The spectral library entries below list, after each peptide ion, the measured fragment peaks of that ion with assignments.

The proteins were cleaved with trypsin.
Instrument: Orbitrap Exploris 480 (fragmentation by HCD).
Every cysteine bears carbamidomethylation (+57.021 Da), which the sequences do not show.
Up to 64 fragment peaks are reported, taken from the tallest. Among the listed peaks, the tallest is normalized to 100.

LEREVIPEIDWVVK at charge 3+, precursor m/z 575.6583
101.071 8
102.055 10 imm(E)
110.071 12
120.081 61
129.102 26 y1-H2O
130.086 11 y1-NH3
136.076 51
147.113 36 y1
171.149 13
173.128 46 y3^2+
175.119 17
185.128 8
187.108 67
199.107 23
199.144 15
200.139 11
201.123 27
203.102 13
213.087 14
215.102 28
227.102 37
230.113 9
231.097 21
233.166 11
246.182 13 y2
249.159 54
260.195 10
277.154 29
298.139 9
300.181 22
302.134 12
316.150 8
355.160 10
356.721 18
427.180 8
455.212 13 internal PEID
493.273 41 y8^2+
503.259 12
522.266 25
528.277 19 b4
599.349 21 y10^2+
627.345 100 b5
633.360 36
635.358 30
636.352 8
641.295 9 internal PEIDW
646.361 11 y5
649.368 16
706.388 49
712.446 30
740.434 92 b6
744.391 14
759.441 32 y6
796.433 12
835.426 25
874.503 44
888.471 24 y7
924.480 18
925.472 13
936.477 61
967.517 9 y8-H2O
985.533 63 y8
1053.530 8
1115.550 12
Reliability: secure

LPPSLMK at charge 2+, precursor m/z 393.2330
101.071 4
104.053 3 imm(M)
110.071 5
120.081 7
126.055 4
129.066 3
129.102 10 y1-H2O
130.086 5 y1-NH3
143.118 3
147.113 10 y1
155.154 1
157.134 5
158.092 1
159.076 1
167.082 2 internal PS-H2O
171.112 1
173.128 2 internal SL-CO
175.119 6
183.149 44 a2
185.092 3 internal PS
185.128 2
201.123 2 internal SL
211.144 19 b2
244.165 2
274.186 2
278.153 8 y2
280.164 5 internal PSL-H2O
288.164 2 y5^2+
288.203 4
298.175 12 internal PSL
322.186 6
323.145 1
336.177 2
336.690 41 y6^2+
353.219 1
387.273 4
391.237 5 y3
395.230 4 b4
401.221 5
402.219 1
403.233 1
411.217 4
429.216 6 internal PSLM
430.232 1
447.231 1
450.270 1
456.290 4
468.732 4
474.303 3
478.268 8 y4
488.259 1
502.294 2
525.263 2
525.776 1
526.269 8 internal PPSLM
544.278 4
553.781 6
557.306 4 y5-H2O
575.321 100 y5
602.363 5
654.364 2 y6-H2O
671.349 2
672.374 38 y6
785.380 2
Reliability: secure